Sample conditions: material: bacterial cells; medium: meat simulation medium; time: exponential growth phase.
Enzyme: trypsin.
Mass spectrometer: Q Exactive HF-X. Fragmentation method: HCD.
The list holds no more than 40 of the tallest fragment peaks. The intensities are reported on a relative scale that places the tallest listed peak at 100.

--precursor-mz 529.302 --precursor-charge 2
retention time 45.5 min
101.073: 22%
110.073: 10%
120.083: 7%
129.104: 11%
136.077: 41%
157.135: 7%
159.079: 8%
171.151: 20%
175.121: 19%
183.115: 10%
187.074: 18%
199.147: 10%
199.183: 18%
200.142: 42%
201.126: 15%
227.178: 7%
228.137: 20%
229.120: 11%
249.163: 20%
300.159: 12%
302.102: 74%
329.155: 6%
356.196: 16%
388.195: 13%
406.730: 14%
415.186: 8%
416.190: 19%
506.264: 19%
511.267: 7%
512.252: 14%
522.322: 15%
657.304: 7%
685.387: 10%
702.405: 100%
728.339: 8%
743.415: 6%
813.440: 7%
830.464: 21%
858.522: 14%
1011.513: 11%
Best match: NLQPVMSLR, probability 90%
Elemental formula: C45H80N14O13S
Theoretical neutral mass: 1056.5750 Da
Explained intensity: 37%
Bond coverage: 3 of 8
Observed mass: 1056.589 Da
Residues the ladder does not order: N1-L2, P4-L8
What each peak is: 101.073 [immonium Q], 175.121 [y1+], 200.142 [a2+], 228.137 [b2+], 356.196 [b3+], 406.730 [y7-H2O++], 702.405 [y6+], 813.440 [y7-NH3+], 830.464 [y7+]